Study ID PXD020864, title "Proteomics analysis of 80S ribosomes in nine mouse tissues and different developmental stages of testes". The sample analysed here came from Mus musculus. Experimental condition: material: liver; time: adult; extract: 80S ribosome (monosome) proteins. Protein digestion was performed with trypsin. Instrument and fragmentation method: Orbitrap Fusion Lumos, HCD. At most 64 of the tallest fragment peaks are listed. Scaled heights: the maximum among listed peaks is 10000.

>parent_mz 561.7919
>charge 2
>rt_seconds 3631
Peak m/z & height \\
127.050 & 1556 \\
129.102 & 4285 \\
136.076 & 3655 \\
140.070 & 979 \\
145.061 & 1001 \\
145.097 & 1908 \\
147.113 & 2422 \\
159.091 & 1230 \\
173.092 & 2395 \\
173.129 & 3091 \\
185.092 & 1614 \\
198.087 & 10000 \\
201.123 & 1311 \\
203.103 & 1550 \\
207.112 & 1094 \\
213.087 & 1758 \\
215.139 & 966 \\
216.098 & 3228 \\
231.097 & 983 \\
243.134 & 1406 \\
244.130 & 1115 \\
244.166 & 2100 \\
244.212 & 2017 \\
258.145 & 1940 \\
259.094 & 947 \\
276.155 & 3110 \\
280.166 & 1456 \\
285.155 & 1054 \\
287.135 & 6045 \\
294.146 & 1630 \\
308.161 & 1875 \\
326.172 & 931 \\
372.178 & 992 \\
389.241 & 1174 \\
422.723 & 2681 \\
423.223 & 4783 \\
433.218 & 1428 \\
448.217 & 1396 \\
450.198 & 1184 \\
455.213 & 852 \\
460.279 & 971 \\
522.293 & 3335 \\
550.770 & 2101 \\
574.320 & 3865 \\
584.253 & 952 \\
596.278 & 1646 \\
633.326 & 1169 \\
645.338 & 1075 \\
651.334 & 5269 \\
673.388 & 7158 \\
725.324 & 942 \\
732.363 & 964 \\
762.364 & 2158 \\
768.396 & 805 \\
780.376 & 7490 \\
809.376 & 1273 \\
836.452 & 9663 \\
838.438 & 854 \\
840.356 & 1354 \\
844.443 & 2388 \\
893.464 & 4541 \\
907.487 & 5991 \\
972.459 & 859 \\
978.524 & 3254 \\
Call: (+43.01)-TAAYVNAIEK [90%]
PTMs: carbamylation on the N-terminus | Theoretical neutral mass: 1121.5717 Da | Precursor error: -2.2 ppm | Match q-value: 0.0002 | From protein: Glutamate dehydrogenase 1, mitochondrial (Glud1, P26443) | Order taken from the database: none
Interpreted peaks:
* 129.102 = y1-H2O
* 136.076 = Y immonium
* 145.061 = b1
* 147.113 = y1
* 198.087 = b2-H2O
* 215.139 = IE-CO internal
* 216.098 = b2
* 243.134 = IE internal
* 258.145 = y2-H2O
* 276.155 = y2
* 285.155 = VNA internal
* 287.135 = b3
* 389.241 = y3
* 448.217 = AYVN internal
* 450.198 = b4
* 460.279 = y4
* 574.320 = y5
* 673.388 = y6
* 836.452 = y7
* 907.487 = y8
* 978.524 = y9